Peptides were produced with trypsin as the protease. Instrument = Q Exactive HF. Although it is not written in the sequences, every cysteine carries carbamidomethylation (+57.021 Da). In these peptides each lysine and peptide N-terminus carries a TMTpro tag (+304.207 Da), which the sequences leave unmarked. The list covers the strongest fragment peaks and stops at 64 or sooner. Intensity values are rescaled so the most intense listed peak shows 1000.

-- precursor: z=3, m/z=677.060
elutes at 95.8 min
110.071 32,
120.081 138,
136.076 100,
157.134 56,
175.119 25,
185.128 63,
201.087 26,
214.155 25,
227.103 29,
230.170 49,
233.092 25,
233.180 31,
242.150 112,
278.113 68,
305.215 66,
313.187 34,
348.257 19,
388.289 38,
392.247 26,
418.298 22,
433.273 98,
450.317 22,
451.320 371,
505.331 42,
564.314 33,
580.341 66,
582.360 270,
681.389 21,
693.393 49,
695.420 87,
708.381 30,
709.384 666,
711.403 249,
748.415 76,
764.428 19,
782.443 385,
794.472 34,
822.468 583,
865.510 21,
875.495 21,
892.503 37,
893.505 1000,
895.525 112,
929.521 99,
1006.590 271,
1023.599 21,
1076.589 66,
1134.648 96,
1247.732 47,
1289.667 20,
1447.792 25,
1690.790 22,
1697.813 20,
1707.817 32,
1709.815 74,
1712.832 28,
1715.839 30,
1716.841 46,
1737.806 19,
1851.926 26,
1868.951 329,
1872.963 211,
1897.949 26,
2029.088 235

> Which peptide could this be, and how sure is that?
1. QFELALQLAEMK, 99%

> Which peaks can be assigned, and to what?
b5 (893.505); b3 (709.384); b4 (822.468); y4 (782.443); y1 (451.320); b6 (1006.590); y2 (582.360); y3 (711.403); imm F (120.081); LQ internal (242.150); y5 (895.525); b1 (433.273); b7 (1134.648); whole tag (305.215); b2 (580.341); LA internal (185.128); LA-28 internal (157.134); y3-18 (693.393); b8 (1247.732); a4 (794.472); ALQ internal (313.187); AE internal (201.087); LQ-28 internal (214.155); a5 (865.510); a3 (681.389); b5-18 (875.495); y4-18 (764.428)

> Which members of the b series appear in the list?
b1, b2, b3, b4, b5, b6, b7 and b8.

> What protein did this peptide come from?
VPS39 subunit of HOPS complex (Vps39, A0A0G2KA50), residues 321 to 332 (not unique: other genes encoding it, 1).